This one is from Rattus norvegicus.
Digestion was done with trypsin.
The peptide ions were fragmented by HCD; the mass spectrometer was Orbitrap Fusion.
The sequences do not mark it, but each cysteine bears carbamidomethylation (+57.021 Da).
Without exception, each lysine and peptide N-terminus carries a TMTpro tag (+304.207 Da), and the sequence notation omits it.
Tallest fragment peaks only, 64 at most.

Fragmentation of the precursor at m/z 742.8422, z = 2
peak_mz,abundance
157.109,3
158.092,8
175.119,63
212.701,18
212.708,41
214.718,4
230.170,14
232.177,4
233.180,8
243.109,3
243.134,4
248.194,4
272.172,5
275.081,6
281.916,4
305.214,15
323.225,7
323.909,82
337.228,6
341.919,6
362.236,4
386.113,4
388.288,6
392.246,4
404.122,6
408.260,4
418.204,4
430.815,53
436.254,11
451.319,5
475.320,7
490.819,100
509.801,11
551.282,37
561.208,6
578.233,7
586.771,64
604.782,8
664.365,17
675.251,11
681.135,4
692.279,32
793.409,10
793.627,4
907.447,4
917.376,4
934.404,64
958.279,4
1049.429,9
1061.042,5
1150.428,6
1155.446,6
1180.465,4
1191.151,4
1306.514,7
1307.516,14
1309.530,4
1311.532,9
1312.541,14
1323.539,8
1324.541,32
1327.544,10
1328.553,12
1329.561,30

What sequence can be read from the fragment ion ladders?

Converting the precursor at m/z 742.8422 (2+) to neutral mass gives 1483.670 Da.

Stepping through the y ions from the C-terminus, beginning from water plus a proton (19.018):
y1 175.119: +156.101 = R
y3 418.204: +243.085 = a gap that may be D + Q, or E + N, or G + W (this step gives no order)
y4 578.233: +160.029 = C(+57.02)
y5 692.279: +114.046 = N
y7 934.404: +242.125 = a gap that may be E + L/I (this step gives no order)
y8 1049.429: +115.025 = D
Remaining mass between the last y ion and MH+: 435.25 = M with the terminal +304.21

b ions: N-terminus first, starting mass one proton (1.007):
b1 436.254: +435.247 = M with the terminal +304.21
b2 551.282: +115.028 = D
b3 664.365: +113.083 = L/I
b4 793.409: +129.044 = E
b5 907.447: +114.038 = N

The steps fix MDLENC{243.085}R, where a mass stands for residues that they leave open. Mass does not tell L from I, so L stands for either.

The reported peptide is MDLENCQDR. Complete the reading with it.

Gap 243.085 -> QD (243.086)
Peptide mass: 1483.672 Da (calculated).

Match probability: 99%
Assigned peaks: 157.11 y1-H2O, 158.09 y1-NH3, 175.12 y1, 305.21 whole tag, 386.11 int. ENC-H2O, 404.12 int. ENC, 408.26 a1, 418.20 y3, 436.25 b1, 551.28 b2, 561.21 y4-NH3, 578.23 y4, 664.37 b3, 675.25 y5-NH3, 692.28 y5, 793.41 b4, 907.45 b5, 917.38 y7-NH3, 934.40 y7, 1049.43 y8